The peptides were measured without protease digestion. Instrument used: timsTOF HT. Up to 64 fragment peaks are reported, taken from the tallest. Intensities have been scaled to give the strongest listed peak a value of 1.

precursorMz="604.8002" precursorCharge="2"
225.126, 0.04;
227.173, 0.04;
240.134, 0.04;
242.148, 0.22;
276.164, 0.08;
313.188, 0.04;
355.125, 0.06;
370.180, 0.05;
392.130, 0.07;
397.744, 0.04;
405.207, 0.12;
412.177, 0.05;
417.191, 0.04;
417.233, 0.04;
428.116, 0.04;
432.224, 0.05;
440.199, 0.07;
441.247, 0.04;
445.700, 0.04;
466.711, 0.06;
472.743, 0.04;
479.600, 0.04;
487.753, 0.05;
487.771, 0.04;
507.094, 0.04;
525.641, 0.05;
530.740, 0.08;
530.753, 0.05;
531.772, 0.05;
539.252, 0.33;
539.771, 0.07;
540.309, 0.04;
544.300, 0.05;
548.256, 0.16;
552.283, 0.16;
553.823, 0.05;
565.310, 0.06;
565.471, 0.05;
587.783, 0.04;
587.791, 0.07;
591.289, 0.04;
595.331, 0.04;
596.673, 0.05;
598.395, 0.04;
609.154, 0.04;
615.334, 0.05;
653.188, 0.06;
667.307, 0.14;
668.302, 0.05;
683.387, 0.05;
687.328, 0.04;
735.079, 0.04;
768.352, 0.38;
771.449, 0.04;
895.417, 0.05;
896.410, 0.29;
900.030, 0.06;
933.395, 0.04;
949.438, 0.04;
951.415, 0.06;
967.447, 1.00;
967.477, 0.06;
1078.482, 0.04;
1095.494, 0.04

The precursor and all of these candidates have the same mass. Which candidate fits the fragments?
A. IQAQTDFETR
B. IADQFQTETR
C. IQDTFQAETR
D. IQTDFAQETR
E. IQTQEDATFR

Option A, IQAQTDFETR. Tally of matched b and y ions: 12 for A, 4 for B, 6 for C, 6 for D and 4 for E.

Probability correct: 99%
Assignments:
b2-17	225.126
b2	242.148
y2	276.164
b3	313.188
y3	405.207
y7-17^2	440.199
b4	441.247
y9-18^2	539.252
y9^2	548.256
y4	552.283
y5	667.307
y6	768.352
y7	896.410
y8-18	949.438
y8	967.447
y9-17	1078.482
y9	1095.494